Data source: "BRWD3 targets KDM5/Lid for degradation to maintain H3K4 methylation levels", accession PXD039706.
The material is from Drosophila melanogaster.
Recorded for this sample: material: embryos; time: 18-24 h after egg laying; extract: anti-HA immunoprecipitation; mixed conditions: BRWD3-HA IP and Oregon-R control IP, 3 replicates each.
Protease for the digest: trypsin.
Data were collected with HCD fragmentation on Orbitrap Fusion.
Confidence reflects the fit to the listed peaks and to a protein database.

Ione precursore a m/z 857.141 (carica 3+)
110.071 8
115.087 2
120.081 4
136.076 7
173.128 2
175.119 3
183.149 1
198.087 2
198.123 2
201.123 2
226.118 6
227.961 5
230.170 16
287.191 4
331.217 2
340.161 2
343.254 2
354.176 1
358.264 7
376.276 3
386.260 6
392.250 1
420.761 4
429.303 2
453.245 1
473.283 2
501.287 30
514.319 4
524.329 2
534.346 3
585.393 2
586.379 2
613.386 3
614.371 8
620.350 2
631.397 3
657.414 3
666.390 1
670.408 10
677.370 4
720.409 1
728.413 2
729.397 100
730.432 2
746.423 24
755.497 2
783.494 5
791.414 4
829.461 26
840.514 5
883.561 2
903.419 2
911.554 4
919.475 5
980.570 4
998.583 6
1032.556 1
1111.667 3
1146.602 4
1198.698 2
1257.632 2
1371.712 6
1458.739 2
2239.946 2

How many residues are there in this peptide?
Residues: 23.

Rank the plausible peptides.
(tmt)-IGNVGLGASLSPQNLQNGFGLQR
How sure: high

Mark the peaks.
  230.17 whole tag
  670.41 b5
  998.58 b9
  1371.71 y12
  840.51 b7
  919.48 y8
  783.49 b6
  1146.60 y10
  120.08 imm. F
  980.57 b9-H2O
  677.37 y6
  791.41 y7
  911.55 b8
  514.32 b3
  613.39 b4
  175.12 y1
  1111.67 b10
  1198.70 b11
  1257.63 y11-NH3
  1458.74 y13
  343.25 b1
  620.35 y5
  883.56 a8
  585.39 a4
  340.16 int. PQN
  755.50 a6
  473.28 y4
  1032.56 y9
  453.25 int. PQNL

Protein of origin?
Uncharacterized protein, isoform E (EG:100G7.6, Q9W4V1), residues 165 to 187; it is shared, with other genes numbering 3.

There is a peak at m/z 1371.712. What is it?
The peak at m/z 1371.712 is the ion y12, which here means the last 12 residues (PQNLQNGFGLQR), charge 1+.